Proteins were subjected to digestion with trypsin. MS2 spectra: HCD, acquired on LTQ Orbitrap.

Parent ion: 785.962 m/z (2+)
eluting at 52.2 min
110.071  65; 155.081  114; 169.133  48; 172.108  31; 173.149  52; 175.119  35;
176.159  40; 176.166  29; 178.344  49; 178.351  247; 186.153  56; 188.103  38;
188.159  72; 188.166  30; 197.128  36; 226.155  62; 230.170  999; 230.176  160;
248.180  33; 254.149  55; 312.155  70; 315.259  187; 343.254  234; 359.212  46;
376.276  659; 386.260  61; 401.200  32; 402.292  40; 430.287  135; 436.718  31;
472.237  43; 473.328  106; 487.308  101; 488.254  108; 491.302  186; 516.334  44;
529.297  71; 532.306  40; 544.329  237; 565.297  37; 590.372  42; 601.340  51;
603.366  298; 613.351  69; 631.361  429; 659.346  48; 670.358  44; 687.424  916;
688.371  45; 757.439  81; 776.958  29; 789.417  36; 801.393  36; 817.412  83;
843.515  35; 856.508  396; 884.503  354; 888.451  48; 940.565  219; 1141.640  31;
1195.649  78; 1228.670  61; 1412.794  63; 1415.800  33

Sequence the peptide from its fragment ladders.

For precursor m/z 785.962 and charge 2+: neutral mass 1569.909 Da.

y ladder, starting at 19.018 for water plus a proton, read from the C-terminus:
y1 376.276: +357.258 = K(+229.16)
y2 491.302: +115.026 = D
y3 590.372: +99.070 = V
y4 687.424: +97.052 = P
y? 843.515: +156.091 = possibly R, or G + V
y? 940.565: +97.050 = P
y? 1141.640: +201.075 = possibly N + S
y? 1228.670: +87.030 = S
The whole peptide (MH+) lies 342.25 above the last y ion, matching L/I with the terminal +229.16

In the b series, reading runs from the N-terminus and begins at a proton (1.007):
b1 343.254: +342.247 = L/I with the terminal +229.16
b2 430.287: +87.033 = S
b3 487.308: +57.021 = G
b4 544.329: +57.021 = G
b5 631.361: +87.032 = S
b? 884.503: +253.142 = possibly P + R
b? 1195.649: +311.146 = residues not identified by this step
From the final b ion to the whole peptide (MH+ minus water): 357.26 = K(+229.16)

These singly charged ions give only part of the sequence: [TMT6plex]-LSGGSP<156.091>PVDK[TMT6plex]. Any L could be I.

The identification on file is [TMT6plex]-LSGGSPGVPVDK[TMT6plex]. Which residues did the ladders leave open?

Gap 156.091 -> GV (156.090)
Whole peptide: calculated 1569.913 Da, measured 1569.909.

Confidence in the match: 0.99
Ions assigned: 155.081 -> internal PG, 169.133 -> internal VP-CO, 197.128 -> internal VP, 230.170 -> cleaved tag, 254.149 -> internal PGV, 312.155 -> internal PVD, 315.259 -> a1, 343.254 -> b1, 376.276 -> y1, 402.292 -> a2, 430.287 -> b2, 487.308 -> b3, 491.302 -> y2, 516.334 -> a4, 544.329 -> b4, 565.297 -> internal PGVPVD, 590.372 -> y3, 603.366 -> a5, 613.351 -> b5-H2O, 631.361 -> b5, 687.424 -> y4, 776.958 -> prec-H2O++, 843.515 -> y6, 856.508 -> a8, 884.503 -> b8, 940.565 -> y7, 1141.640 -> y10, 1195.649 -> b11, 1228.670 -> y11